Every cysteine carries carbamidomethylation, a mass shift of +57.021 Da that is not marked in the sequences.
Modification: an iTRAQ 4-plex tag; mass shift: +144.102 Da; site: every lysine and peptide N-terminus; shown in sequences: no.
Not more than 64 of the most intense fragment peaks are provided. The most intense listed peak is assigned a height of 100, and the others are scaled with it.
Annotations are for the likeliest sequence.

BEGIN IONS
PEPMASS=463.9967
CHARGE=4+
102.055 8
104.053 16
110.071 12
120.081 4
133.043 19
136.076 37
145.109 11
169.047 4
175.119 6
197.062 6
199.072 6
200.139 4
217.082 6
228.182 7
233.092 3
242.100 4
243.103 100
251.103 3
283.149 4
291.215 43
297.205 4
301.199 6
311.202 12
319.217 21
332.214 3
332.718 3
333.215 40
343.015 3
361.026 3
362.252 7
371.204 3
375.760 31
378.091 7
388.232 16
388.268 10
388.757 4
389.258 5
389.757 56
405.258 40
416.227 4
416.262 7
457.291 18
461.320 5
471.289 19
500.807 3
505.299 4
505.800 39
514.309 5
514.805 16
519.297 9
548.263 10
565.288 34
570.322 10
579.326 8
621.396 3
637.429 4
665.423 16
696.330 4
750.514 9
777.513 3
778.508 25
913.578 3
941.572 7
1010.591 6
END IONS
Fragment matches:
ion	m/z
imm(E)	102.055
imm(M)	104.053
imm(F)	120.081
imm(C(cam))	133.043
imm(Y)	136.076
cleaved tag	145.109
int(SE-H2O)	199.072
int(SE)	217.082
int(YS-H2O)	233.092
int(YS)	251.103
y3++	283.149
y1	291.215
b3++	333.215
y2-NH3	388.232
b4++	389.757
y2	405.258
b5++	471.289
b6-H2O++	505.800
b6++	514.805
y3-NH3	548.263
y3	565.288
b7-H2O++	570.322
b7++	579.326
a3	637.429
b3	665.423
y4	696.330
a4	750.514
b4	778.508
a5	913.578
b5	941.572
b6-H2O	1010.591
Peptide candidates:
1) KTFLYSEMCNK: confident, 99%
Elemental formula: C74[13C]9H133N18[15N]3O22S2; Calculated monoisotopic mass: 1851.9588 Da; Error: -0.6 ppm; Explained intensity: 61%; Backbone bonds with an ion: 8 of 10; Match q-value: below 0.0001; Protein match: A-kinase anchor protein 4 (Akap4, Q60662); Residues: 297-307; Organism: Mus musculus; Precursor neutral mass: 1851.958 Da; Order not fixed by the main ion series: K1-F3

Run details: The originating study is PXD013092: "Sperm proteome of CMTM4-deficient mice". Biological source: Mus musculus. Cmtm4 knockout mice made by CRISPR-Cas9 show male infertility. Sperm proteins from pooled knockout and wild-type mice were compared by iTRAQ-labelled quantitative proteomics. Sample details: material: sperm; itraq mix: Cmtm4 knockout and wild type. Digestion was done with trypsin. Recorded on Q Exactive.